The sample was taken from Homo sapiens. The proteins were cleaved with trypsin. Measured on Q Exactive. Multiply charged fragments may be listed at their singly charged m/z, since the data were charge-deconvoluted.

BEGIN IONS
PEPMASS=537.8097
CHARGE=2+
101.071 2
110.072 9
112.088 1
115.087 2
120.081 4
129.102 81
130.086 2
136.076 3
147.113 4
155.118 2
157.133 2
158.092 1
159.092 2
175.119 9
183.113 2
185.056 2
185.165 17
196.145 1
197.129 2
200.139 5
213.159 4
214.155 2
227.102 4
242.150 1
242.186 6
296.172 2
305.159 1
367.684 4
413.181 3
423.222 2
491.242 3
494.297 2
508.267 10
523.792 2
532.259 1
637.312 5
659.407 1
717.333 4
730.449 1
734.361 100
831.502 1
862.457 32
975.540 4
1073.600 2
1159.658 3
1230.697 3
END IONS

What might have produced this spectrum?
  VLKPEWFR (99%)

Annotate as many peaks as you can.
y5: 734.361
y6: 862.457
a2: 185.165
y3: 508.267
y1: 175.119
internal-LK: 242.186
y4: 637.312
b2: 213.159
internal-PE: 227.102
y5-NH3: 717.333
F immonium: 120.081
y5²⁺: 367.684
y7: 975.540
internal-PEW: 413.181
y3-NH3: 491.242
y6-NH3²⁺: 423.222
W immonium: 159.092
R-NH3 immonium: 112.088
y2-NH3: 305.159
y1-NH3: 158.092

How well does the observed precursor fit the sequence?
The error is +2.5 ppm, given a calculated m/z of 537.8084.

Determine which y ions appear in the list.
y1, y3, y4, y5, y6 and y7.